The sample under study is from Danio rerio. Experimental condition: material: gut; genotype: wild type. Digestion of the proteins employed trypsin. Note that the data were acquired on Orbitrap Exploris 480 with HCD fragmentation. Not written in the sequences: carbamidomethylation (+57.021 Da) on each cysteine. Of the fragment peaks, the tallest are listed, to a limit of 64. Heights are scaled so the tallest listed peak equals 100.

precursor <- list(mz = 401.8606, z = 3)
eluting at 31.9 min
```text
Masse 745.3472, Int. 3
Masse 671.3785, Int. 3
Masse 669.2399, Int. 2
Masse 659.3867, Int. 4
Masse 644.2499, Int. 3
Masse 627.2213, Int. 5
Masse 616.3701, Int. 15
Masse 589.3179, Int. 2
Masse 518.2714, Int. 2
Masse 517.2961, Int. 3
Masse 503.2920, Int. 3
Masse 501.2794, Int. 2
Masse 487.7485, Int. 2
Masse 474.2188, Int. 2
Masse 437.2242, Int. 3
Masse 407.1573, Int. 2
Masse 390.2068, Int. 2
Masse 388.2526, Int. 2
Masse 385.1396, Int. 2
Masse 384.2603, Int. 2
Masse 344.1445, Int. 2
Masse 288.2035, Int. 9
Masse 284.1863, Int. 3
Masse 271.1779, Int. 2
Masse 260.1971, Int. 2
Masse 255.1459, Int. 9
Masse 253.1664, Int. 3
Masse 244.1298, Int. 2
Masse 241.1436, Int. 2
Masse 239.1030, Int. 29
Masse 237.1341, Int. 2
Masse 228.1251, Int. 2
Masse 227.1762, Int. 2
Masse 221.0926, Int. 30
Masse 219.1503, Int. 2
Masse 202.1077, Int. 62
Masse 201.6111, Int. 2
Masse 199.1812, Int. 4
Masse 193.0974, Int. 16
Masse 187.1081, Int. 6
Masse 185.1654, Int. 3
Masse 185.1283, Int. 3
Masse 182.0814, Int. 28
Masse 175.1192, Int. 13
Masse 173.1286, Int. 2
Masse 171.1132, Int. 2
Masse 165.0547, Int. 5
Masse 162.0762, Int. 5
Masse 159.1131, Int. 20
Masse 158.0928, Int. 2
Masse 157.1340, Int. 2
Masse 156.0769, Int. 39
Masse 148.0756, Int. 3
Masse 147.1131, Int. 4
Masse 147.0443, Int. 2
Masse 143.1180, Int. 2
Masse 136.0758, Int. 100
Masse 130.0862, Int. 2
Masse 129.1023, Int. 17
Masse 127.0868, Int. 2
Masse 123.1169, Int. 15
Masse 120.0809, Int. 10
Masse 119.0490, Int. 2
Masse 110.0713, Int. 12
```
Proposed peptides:
1) NDTKEDVFVH (0.90)
Modifications: none | Calculated mass: 1202.5568 Da | Mass error: +2.7 ppm | Bonds covered: 7 of 9 | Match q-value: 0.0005 | Source protein: Y-box-binding protein 1 (ybx1, B5DE31) | Precursor neutral mass: 1202.560 Da | Order not shown by the fragments: N1-D2, E5-D6
Peak labels:
```text
Masse 745.3472, Int. 3 y6
Masse 671.3785, Int. 3 ?
Masse 669.2399, Int. 2 ?
Masse 659.3867, Int. 4 ?
Masse 644.2499, Int. 3 ?
Masse 627.2213, Int. 5 ?
Masse 616.3701, Int. 15 ?
Masse 589.3179, Int. 2 ?
Masse 518.2714, Int. 2 ?
Masse 517.2961, Int. 3 ?
Masse 503.2920, Int. 3 ?
Masse 501.2794, Int. 2 y4
Masse 487.7485, Int. 2 y8++
Masse 474.2188, Int. 2 ?
Masse 437.2242, Int. 3 y7++
Masse 407.1573, Int. 2 ?
Masse 390.2068, Int. 2 ?
Masse 388.2526, Int. 2 ?
Masse 385.1396, Int. 2 ?
Masse 384.2603, Int. 2 ?
Masse 344.1445, Int. 2 ?
Masse 288.2035, Int. 9 ?
Masse 284.1863, Int. 3 ?
Masse 271.1779, Int. 2 ?
Masse 260.1971, Int. 2 ?
Masse 255.1459, Int. 9 y2
Masse 253.1664, Int. 3 ?
Masse 244.1298, Int. 2 ?
Masse 241.1436, Int. 2 ?
Masse 239.1030, Int. 29 ?
Masse 237.1341, Int. 2 y2-H2O
Masse 228.1251, Int. 2 ?
Masse 227.1762, Int. 2 ?
Masse 221.0926, Int. 30 ?
Masse 219.1503, Int. 2 ?
Masse 202.1077, Int. 62 ?
Masse 201.6111, Int. 2 y3++
Masse 199.1812, Int. 4 ?
Masse 193.0974, Int. 16 ?
Masse 187.1081, Int. 6 ?
Masse 185.1654, Int. 3 ?
Masse 185.1283, Int. 3 ?
Masse 182.0814, Int. 28 ?
Masse 175.1192, Int. 13 ?
Masse 173.1286, Int. 2 ?
Masse 171.1132, Int. 2 ?
Masse 165.0547, Int. 5 ?
Masse 162.0762, Int. 5 ?
Masse 159.1131, Int. 20 ?
Masse 158.0928, Int. 2 ?
Masse 157.1340, Int. 2 ?
Masse 156.0769, Int. 39 y1
Masse 148.0756, Int. 3 ?
Masse 147.1131, Int. 4 ?
Masse 147.0443, Int. 2 ?
Masse 143.1180, Int. 2 ?
Masse 136.0758, Int. 100 ?
Masse 130.0862, Int. 2 ?
Masse 129.1023, Int. 17 ?
Masse 127.0868, Int. 2 ?
Masse 123.1169, Int. 15 ?
Masse 120.0809, Int. 10 imm F
Masse 119.0490, Int. 2 ?
Masse 110.0713, Int. 12 imm H
```